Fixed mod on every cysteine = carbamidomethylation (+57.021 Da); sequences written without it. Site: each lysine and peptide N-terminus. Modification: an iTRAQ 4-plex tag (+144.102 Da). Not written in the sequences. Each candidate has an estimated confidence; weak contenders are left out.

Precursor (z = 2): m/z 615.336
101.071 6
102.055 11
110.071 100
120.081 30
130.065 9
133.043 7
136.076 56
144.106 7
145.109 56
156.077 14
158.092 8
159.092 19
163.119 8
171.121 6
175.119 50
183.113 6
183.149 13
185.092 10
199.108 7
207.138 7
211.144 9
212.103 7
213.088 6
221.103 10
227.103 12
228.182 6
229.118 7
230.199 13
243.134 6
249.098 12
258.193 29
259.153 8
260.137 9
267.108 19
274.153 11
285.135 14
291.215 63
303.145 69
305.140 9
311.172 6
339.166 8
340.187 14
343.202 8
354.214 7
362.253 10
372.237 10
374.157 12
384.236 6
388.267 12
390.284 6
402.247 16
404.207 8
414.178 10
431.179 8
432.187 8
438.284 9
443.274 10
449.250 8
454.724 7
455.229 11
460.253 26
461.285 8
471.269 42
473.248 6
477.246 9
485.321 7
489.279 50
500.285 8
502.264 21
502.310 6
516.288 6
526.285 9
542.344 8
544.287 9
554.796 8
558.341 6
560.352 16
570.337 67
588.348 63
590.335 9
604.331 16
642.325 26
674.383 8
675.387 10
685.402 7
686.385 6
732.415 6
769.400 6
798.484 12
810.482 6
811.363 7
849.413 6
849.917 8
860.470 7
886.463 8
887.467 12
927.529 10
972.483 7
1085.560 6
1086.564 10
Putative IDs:
1. ISGSVPLEHF, almost certain, 99%
Mods: only the fixed ones | Chemical formula: C54[13C]3H88N13[15N]O16 | Theoretical neutral mass: 1228.6574 Da | Share of listed intensity explained: 46% | Backbone bonds with an ion: 7 of 9 | Organism: Mus musculus | Neutral mass: 1228.657 Da | Stretches of unproven order: S2-G3, H9-F10
Fragment annotation: 303.15 y2, 432.19 y3, 642.33 y5, 972.48 y9, 258.19 b1, 402.25 b3, 489.28 b4, 588.35 b5, 685.40 b6, 798.48 b7, 927.53 b8, 285.14 y2-H2O, 414.18 y3-H2O, 384.24 b3-H2O, 471.27 b4-H2O, 570.34 b5-H2O, 230.20 a1, 461.29 a4, 560.35 a5, 340.19 int(PLE), 477.25 int(PLEH), 102.06 E immonium, 110.07 H immonium, 120.08 F immonium, 145.11 cleaved tag

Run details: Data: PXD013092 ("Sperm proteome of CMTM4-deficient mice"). Source species: Mus musculus. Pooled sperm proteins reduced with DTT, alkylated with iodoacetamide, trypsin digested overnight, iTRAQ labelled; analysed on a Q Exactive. Recorded for this sample: material: sperm; itraq mix: Cmtm4 knockout and wild type. Digestion protease: trypsin. Which instrument? Q Exactive.